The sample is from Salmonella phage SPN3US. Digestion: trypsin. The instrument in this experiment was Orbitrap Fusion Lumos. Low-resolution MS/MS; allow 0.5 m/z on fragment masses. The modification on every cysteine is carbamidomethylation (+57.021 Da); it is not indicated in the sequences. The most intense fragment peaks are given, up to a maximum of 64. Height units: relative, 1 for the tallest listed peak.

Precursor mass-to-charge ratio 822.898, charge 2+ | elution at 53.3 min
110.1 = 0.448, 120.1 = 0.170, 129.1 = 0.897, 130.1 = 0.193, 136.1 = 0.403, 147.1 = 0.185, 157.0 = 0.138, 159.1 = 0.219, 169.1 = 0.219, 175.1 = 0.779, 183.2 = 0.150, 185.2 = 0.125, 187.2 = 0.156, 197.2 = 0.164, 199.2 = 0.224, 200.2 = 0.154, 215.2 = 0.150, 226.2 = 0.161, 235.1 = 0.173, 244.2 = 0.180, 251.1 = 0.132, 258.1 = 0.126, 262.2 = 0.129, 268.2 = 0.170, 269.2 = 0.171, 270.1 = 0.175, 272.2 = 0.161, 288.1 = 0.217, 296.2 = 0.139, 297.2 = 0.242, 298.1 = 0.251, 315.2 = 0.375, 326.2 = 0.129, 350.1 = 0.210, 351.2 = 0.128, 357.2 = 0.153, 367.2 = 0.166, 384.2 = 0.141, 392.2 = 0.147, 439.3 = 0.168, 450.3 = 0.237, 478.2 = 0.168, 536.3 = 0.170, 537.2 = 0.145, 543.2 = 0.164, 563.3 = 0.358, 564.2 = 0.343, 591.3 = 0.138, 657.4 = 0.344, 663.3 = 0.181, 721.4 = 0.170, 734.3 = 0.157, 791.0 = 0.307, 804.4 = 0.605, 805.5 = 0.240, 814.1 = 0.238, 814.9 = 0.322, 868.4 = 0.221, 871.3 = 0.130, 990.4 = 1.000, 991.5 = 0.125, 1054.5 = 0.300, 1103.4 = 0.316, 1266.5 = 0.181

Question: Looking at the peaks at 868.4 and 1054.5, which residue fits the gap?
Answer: The gap equals 186.1 and corresponds to tryptophan (W), which has a residue mass of 186.1.

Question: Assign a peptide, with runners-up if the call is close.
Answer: KADYIWFNGEM(+15.99)VR [99%]

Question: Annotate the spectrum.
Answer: 120.1 F immonium; 136.1 Y immonium; 159.1 W immonium; 175.1 y1; 183.2 b2-NH3; 297.2 b3-H2O; 298.1 b3-NH3; 315.2 b3; 450.3 a4; 478.2 b4; 563.3 a5; 591.3 b5; 721.4 y6; 814.1 precursor-H2O(2+); 868.4 y7; 1054.5 y8

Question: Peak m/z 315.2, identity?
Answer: For m/z 315.2, the assignment is b3: the first 3 residues (KAD), charge 1+.